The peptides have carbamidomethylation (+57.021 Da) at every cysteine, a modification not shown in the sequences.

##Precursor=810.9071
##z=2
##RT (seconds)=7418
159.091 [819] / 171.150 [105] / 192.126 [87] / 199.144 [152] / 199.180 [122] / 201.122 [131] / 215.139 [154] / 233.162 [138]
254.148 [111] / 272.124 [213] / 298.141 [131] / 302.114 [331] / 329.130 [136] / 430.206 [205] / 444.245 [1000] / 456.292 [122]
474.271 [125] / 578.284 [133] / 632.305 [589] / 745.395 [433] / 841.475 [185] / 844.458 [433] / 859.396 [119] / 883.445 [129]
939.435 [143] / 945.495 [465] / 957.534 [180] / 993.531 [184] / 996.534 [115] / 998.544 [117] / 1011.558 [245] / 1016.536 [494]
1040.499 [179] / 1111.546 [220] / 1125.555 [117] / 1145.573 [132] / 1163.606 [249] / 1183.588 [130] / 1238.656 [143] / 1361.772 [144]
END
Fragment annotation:
mz,ion
444.245,y4+
632.305,y6+
745.395,y7+
844.458,y8+
945.495,y9+
1016.536,y10+
1163.606,y11+
272.124,b3+
998.544,y10-H2O+
201.122,int TV
298.141,int PAE
302.114,int DW
159.091,imm W
Suggested sequence: GVDWFATVIGMPAEK
Confidence: 99%
Also possible: n/a
PTMs: none; Monoisotopic mass: 1619.8018 Da; Matched intensity: 58%; Cleavages seen: 8 of 14; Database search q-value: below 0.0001; From protein: Major facilitator superfamily domain-containing protein 10 (Mfsd10, A0A9J7HAB7); Residues: 68-82; Taxon: Cricetulus griseus; Precursor neutral mass: 1619.800 Da; Order not shown by the fragments: G1-D3, G10-M11, P12-K15

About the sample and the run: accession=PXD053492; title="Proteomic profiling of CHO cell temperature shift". The sample originates from Cricetulus griseus. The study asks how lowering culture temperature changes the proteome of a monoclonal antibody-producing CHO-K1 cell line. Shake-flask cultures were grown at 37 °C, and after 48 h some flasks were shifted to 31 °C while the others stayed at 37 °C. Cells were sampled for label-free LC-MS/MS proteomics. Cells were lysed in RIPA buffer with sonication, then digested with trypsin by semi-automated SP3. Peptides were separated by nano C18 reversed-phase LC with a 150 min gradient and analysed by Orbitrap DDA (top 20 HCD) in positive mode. Proteins were digested with trypsin. Setup: Orbitrap Eclipse, HCD.